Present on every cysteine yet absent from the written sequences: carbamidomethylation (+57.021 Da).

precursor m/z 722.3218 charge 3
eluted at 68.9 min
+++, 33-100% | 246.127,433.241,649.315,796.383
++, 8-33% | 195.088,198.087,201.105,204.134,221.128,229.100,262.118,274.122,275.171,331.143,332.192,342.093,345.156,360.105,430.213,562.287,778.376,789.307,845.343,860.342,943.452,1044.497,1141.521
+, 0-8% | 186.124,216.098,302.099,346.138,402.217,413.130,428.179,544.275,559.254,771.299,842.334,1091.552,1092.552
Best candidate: CIGVEDDAFNTFFSETGAGK [99%]
PTMs: only the fixed ones
Formula: C94H137N23O34S
Mass error: +0.8 ppm
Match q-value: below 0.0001
Neutral mass: 2163.944 Da
Peak labels: y2+ 204.13 | y3+ 275.17 | y4+ 332.19 | y5+ 433.24 | y6+ 562.29 | y7+ 649.32 | y8+ 796.38 | y9+ 943.45 | y10+ 1044.50 | b2+ 274.12 | b3+ 331.14 | b4+ 430.21 | b5+ 559.25 | b7+ 789.31 | b8+ 860.34 | y2-H2O+ 186.12 | y6-H2O+ 544.28 | y8-H2O+ 778.38 | y11-NH3+ 1141.52 | b7-H2O+ 771.30 | b8-H2O+ 842.33 | a2+ 246.13 | a4+ 402.22 | int NT-H2O 198.09 | int NT 216.10 | int FN 262.12 | int DDA 302.10 | int EDD-H2O 342.09 | int EDD 360.11

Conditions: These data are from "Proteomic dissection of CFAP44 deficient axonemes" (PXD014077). Species of origin: Leishmania mexicana MHOM/GT/2001/U1103. The study asks how loss of the axonemal protein CFAP44 changes the protein composition of the Leishmania mexicana flagellar axoneme. Flagellar skeletons were purified from CFAP44 knockout promastigotes and the parental Cas9 T7 line and compared by label-free quantitative proteomics. Experimental condition: strain: MHOM/GT/2001/U1103 Cas9 T7; material: flagellar skeletons (axonemes) of promastigotes; genotype: parental (Cas9 T7); extract: detergent- and salt-insoluble flagellar skeleton fraction. Enzyme used for proteolysis: trypsin. Spectra were acquired by HCD fragmentation; the instrument was Q Exactive.